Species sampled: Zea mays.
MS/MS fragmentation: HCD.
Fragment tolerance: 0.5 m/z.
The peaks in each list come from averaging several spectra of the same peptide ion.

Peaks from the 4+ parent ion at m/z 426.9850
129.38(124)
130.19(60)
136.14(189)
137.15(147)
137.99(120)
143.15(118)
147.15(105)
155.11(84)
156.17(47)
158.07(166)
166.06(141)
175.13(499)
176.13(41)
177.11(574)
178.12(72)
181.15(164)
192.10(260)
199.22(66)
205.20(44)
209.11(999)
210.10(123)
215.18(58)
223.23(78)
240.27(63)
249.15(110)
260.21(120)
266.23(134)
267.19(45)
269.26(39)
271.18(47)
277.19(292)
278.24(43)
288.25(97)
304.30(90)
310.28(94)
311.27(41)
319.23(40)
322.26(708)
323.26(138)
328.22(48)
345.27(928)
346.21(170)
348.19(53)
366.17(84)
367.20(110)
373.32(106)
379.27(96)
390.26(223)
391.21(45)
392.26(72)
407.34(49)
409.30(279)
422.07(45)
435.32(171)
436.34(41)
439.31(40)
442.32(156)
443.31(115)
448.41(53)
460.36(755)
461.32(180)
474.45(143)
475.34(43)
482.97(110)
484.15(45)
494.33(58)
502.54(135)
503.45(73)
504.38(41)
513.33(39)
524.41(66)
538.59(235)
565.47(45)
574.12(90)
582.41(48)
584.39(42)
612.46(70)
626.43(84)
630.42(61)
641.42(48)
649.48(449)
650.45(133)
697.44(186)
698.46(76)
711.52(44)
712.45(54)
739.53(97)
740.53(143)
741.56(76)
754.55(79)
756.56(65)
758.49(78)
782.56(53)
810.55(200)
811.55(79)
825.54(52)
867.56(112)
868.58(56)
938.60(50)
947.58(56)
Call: AHLLFDLHQAVDGLR (0.99)
Modified residues: none
Chemical formula: C77H121N23O21
Share of listed intensity explained: 44%
Protein match: Adenylosuccinate synthetase, chloroplastic (PURA, O24578)
Protein positions: 163-177
Organism: Zea mays
Interpreted peaks:
175.13	y1
181.15	a2
209.11	b2
288.25	y2
304.30	b3-H2O
322.26	b3
328.22	y3-NH3
345.27	y3
435.32	b4
436.34	b4 M+1
442.32	y4-H2O
460.36	y4
461.32	y4 M+1
474.45	b8++
538.59	b9++
574.12	b10++
582.41	b5
630.42	y6
697.44	b6
698.46	b6 M+1
758.49	y7
810.55	b7
811.55	b7 M+1
947.58	b8